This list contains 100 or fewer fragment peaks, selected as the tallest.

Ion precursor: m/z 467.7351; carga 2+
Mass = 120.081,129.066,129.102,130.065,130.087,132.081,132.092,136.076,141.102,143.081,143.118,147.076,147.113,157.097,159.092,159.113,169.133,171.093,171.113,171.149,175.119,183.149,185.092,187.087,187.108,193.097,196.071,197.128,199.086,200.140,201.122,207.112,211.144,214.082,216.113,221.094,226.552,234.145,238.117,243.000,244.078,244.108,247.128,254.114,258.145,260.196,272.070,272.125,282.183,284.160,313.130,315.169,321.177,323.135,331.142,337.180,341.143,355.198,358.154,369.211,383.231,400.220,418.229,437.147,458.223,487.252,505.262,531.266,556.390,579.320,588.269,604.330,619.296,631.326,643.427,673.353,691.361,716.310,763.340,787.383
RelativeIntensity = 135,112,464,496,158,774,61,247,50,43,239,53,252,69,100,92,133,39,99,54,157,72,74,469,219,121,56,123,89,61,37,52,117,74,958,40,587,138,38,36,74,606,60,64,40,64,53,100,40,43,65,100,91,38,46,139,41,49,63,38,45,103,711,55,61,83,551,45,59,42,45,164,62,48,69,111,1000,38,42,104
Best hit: GWSVSPSSK (prob. 99%)
Modifications: none
Chemical formula: C41H63N11O14
Monoisotopic mass: 933.4556 Da
Precursor error: +0.1 ppm
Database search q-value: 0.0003
Neutral mass: 933.456 Da
Peptide ends: one end was not made by the enzyme
Order not shown by the fragments: G1-W2
Ion assignments:
y7+	691.361
a2+	216.113
y4+	418.229
b2+	244.108
y5+	505.262
y1-H2O+	129.102
y1+	147.113
int(SV)	187.108
y6+	604.330
y1-NH3+	130.087
y7-H2O++	337.180
y2+	234.145
y7-H2O+	673.353
y4-H2O+	400.220
int(SPS)	272.125
immonium W	159.092
int(SV-CO)	159.113
y3+	321.177
y5-H2O+	487.252
int(SP)	185.092
int(SP-CO)	157.097
b3-H2O+	313.130
int(SPS-H2O)	254.114
b3+	331.142
int(VSP)	284.160

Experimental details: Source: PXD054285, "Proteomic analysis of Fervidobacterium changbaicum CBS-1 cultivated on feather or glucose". Organism: Fervidobacterium changbaicum. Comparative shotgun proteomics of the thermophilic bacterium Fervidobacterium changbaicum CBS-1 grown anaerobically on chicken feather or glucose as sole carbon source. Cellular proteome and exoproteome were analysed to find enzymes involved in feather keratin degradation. Protease: trypsin. Spectra from Orbitrap Exploris 480.